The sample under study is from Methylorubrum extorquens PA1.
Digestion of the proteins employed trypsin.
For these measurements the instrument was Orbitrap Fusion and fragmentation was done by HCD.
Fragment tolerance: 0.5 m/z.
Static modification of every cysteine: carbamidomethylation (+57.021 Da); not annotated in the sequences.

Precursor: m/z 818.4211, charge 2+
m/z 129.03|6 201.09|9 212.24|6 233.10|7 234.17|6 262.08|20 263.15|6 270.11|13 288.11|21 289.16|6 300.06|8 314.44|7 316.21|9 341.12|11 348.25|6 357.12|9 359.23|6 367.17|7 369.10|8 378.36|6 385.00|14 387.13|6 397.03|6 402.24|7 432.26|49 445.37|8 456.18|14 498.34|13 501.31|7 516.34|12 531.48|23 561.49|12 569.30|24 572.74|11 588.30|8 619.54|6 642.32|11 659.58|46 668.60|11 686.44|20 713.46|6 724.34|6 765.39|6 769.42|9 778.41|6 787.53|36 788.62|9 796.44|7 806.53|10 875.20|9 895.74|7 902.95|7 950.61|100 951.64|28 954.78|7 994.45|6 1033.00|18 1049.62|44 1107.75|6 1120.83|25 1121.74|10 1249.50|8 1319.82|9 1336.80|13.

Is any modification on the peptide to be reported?
No, there is none to report.

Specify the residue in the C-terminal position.
Arginine, i.e. R.

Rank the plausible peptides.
{"ADLSEAVYQQVGLSR": "99%"}

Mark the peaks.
[(359.23, "a4"), (432.26, "y4"), (498.34, "b5-H2O"), (516.34, "b5"), (531.48, "y5"), (569.30, "b6-H2O"), (659.58, "y6"), (686.44, "b7"), (787.53, "y7"), (788.62, "y7 iso1"), (950.61, "y8"), (951.64, "y8 iso1"), (1049.62, "y9"), (1120.83, "y10"), (1121.74, "y10 iso1"), (1319.82, "y12-NH3"), (1336.80, "y12")]